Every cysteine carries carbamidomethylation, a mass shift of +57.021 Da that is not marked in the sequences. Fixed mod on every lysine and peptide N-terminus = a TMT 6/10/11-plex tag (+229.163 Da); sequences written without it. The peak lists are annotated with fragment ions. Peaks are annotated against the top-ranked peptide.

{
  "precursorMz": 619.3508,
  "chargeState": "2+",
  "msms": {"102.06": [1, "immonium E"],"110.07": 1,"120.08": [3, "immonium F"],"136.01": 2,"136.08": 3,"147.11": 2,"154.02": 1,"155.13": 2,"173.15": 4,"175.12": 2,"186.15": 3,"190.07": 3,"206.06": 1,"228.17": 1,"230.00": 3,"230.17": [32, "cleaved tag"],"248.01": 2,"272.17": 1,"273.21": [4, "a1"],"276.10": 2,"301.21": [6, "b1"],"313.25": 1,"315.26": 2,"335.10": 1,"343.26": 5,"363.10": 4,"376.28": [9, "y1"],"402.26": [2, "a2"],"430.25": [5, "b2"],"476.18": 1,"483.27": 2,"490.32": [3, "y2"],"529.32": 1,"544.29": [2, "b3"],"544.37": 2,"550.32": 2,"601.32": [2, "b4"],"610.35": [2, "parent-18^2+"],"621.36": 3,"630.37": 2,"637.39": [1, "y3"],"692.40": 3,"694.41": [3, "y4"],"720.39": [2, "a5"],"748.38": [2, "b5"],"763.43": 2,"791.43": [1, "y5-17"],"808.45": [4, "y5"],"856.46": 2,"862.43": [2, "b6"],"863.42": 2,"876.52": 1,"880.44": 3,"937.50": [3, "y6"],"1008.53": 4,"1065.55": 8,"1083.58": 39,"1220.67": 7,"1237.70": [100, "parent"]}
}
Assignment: AENGFNK
Confidence: 99%
Could also be: nothing close
Modifications: only the fixed ones | Elemental formula: C49[13C]8H90N12[15N]2O16 | Theoretical neutral mass: 1236.6868 Da | Intensity explained: 59% | Bond coverage: 6 of 6 | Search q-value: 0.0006 | Taxon: Cupriavidus necator | Precursor neutral mass: 1236.687 Da | Residues whose order the peaks leave open: none

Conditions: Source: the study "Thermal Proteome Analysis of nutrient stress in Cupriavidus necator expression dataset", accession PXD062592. This one is from Cupriavidus necator H16. Sample details: strain: H16; material: cells. Enzymatic digestion was performed using trypsin. Instrument used: Q Exactive. Multiply charged fragments may be listed at their singly charged m/z, since the data were charge-deconvoluted.